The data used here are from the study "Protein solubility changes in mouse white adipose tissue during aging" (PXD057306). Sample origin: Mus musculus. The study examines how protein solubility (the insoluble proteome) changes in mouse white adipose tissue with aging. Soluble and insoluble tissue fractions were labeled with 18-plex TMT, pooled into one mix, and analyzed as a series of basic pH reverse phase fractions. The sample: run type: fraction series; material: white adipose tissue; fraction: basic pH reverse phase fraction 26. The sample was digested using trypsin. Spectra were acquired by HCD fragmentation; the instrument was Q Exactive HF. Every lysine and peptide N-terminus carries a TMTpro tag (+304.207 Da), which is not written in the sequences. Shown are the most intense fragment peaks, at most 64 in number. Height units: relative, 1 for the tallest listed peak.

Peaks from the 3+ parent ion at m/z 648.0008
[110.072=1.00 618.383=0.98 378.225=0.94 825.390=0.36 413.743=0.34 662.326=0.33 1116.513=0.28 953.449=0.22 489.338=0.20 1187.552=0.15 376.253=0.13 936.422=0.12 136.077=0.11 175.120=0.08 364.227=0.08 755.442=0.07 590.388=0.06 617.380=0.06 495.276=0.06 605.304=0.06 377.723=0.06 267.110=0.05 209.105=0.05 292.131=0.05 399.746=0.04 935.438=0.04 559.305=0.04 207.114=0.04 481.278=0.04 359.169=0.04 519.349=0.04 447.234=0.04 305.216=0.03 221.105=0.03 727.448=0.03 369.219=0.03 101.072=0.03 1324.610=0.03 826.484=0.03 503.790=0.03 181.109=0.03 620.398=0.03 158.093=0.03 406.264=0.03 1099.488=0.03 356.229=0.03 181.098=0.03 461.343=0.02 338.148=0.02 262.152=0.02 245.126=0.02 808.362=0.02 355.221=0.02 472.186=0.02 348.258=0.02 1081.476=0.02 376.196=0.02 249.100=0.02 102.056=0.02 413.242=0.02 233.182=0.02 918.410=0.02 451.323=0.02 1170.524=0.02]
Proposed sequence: AIEHAYQYGGTANSR 99%
Molecular formula: C78[13C]7H129N23[15N]2O27
Cleavages seen: 13 of 14
Protein match: Laminin subunit alpha-4 (Lama4, P97927)
Protein positions: 1458-1472
Observed mass: 1940.981 Da
Interpreted peaks: y(1) 175.12; y(2) 262.15; y(3) 376.20; y(4) 447.23; y(6) 605.30; y(7) 662.33; y(8) 825.39; y(9) 953.45; y(10) 1116.51; y(11) 1187.55; y(12) 1324.61; b(1) 376.25; b(2) 489.34; b(3) 618.38; b(4) 755.44; b(4)^2 378.23; b(5) 826.48; b(5)^2 413.74; b(6)^2 495.28; b(7)^2 559.31; y(1)-17 158.09; y(2)-17 245.13; y(3)-17 359.17; y(8)-17 808.36; y(9)-18 935.44; y(9)-17 936.42; y(10)-17 1099.49; y(11)-17 1170.52; b(4)-18^2 369.22; a(1) 348.26; a(2) 461.34; a(3) 590.39; a(4) 727.45; HA-28 internal 181.11; HA internal 209.11; EH-18 internal 249.10; EH internal 267.11; YQ internal 292.13; EHA internal 338.15; immonium Q 101.07; immonium E 102.06; immonium H 110.07; immonium Y 136.08; whole tag 305.22